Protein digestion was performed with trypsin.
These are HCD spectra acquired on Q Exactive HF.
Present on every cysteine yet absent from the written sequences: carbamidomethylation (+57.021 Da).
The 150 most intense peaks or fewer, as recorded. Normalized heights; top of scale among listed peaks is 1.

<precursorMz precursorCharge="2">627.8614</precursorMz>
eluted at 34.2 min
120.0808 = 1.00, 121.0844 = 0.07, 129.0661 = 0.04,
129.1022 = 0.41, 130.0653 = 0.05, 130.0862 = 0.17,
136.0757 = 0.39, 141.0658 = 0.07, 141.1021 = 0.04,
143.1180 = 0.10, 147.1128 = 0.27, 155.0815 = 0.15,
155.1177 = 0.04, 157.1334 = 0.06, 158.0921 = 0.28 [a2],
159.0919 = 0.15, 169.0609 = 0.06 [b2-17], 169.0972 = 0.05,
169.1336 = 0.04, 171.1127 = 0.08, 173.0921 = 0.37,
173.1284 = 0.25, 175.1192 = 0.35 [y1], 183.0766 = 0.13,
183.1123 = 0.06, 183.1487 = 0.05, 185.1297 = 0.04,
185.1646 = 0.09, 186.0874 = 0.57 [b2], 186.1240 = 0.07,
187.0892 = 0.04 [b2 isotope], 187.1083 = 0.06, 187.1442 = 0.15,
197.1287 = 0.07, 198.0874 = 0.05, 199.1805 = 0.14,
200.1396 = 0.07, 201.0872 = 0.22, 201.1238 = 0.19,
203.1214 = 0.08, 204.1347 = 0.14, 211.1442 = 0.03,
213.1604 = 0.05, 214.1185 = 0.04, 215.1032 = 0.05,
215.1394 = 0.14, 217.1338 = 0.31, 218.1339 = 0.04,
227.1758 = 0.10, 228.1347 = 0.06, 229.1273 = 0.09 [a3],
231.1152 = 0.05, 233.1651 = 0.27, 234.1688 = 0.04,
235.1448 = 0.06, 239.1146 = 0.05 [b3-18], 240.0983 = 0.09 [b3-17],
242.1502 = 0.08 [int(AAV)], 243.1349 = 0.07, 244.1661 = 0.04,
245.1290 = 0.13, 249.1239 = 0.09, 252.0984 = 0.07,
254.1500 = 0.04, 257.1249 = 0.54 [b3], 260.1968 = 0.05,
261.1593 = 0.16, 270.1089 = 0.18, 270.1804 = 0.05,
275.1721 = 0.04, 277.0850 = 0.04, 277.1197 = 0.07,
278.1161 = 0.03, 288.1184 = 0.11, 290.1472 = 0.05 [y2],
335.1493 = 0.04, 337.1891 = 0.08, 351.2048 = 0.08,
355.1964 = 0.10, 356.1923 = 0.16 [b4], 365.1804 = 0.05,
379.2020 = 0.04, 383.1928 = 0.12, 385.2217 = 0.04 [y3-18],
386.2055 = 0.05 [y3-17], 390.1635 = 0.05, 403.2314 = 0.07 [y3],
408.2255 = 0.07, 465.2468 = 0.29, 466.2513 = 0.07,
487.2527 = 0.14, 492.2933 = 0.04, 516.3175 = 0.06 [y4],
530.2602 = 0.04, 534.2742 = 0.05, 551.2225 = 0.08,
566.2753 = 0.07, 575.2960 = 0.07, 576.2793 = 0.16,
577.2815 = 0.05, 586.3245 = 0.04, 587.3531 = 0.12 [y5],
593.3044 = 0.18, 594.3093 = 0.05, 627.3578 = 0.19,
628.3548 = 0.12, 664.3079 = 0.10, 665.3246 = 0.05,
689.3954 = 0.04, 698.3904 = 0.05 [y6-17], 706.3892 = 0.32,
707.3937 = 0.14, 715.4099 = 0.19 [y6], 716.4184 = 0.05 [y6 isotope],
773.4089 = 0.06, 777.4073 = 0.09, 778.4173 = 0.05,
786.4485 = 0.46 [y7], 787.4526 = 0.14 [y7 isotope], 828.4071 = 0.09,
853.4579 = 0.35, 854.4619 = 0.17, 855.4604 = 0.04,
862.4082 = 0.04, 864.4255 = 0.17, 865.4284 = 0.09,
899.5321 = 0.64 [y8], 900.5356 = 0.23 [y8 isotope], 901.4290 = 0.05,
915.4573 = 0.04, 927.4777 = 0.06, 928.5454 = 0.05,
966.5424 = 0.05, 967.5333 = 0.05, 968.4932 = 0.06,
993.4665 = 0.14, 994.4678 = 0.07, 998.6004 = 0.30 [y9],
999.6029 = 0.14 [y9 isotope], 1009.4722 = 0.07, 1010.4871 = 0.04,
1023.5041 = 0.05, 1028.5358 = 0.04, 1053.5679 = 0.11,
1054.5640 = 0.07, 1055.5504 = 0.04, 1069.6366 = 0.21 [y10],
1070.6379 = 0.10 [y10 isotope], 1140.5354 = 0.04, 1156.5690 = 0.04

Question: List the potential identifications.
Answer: NAAVLAQALIDR
Confidence: 99%